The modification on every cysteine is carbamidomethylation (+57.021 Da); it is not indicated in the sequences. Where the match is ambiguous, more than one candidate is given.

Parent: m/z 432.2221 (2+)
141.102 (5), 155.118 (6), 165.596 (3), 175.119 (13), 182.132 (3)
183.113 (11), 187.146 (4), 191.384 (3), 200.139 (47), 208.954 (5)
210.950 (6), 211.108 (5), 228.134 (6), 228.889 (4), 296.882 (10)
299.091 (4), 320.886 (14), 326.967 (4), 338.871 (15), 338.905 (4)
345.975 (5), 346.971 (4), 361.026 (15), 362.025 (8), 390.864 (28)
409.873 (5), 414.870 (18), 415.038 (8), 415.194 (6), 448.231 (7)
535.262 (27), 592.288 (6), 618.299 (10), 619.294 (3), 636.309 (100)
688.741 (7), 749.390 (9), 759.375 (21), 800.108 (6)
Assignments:
175.119: y(1)
200.139: a(2)
211.108: b(2)-NH3
228.134: b(2)
448.231: y(3)
535.262: y(4)
618.299: y(5)-H2O
636.309: y(5)
749.390: y(6)
Top hit: NLTSSWR (0.99)
Modifications: none; Elemental formula: C37H58N12O12; Theoretical neutral mass: 862.4297 Da; Precursor error: -0.1 ppm; Bond coverage: 5 of 6; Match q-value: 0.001; Observed mass: 862.430 Da

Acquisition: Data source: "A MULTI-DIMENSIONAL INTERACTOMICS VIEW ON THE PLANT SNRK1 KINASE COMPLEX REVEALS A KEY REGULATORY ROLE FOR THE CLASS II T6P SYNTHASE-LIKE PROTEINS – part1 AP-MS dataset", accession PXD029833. Sample: Arabidopsis thaliana. Digested with trypsin.